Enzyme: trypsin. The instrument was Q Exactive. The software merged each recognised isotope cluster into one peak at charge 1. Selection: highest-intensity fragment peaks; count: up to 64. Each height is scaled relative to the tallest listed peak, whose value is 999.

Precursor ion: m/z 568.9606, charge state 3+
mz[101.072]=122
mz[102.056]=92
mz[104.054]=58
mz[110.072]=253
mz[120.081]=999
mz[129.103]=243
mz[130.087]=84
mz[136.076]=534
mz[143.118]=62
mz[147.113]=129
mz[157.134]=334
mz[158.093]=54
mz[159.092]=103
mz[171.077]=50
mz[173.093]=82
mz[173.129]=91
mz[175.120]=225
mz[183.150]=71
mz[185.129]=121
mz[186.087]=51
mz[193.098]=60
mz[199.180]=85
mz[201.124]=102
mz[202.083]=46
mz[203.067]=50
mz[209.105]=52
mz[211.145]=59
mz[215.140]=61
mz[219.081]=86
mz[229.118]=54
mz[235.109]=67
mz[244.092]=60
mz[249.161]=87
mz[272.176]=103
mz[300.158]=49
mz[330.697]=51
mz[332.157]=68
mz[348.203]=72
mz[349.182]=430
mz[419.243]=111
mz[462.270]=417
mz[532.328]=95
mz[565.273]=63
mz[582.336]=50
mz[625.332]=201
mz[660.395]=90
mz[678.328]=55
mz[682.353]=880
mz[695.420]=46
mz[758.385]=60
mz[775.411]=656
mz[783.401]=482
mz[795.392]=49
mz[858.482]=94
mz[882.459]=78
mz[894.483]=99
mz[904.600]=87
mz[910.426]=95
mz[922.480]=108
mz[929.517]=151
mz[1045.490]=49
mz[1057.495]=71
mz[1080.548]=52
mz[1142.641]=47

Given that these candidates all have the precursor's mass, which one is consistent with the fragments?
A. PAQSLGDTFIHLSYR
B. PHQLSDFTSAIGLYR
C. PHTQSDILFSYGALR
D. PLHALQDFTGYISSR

D (PLHALQDFTGYISSR). Matches (b and y ions) = 1 for A, 2 for B, 1 for C and 15 for D.

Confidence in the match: 99%
Fragment matches: y1 +R at 175.12, y3 +SS at 349.18, y4 +I at 462.27, y5 +Y at 625.33, y6 +G at 682.35, y7 +T at 783.40, y9 +DF at 1045.49, b2 +PL at 211.15, b3 +H at 348.20, b4 +A at 419.24, b5 +L at 532.33, b6++ +Q at 330.70, b7 +D at 775.41, b8 +F at 922.48, b10 +TG at 1080.55, y1-NH3 at 158.09, y3-NH3 at 332.16, b7-NH3 at 758.39, a2 at 183.15, a8 at 894.48, AL-CO internal at 157.13, IS-CO internal at 173.13, AL internal at 185.13, IS internal at 201.12, HA internal at 209.11, QD internal at 244.09, Q immonium at 101.07, H immonium at 110.07, F immonium at 120.08, Y immonium at 136.08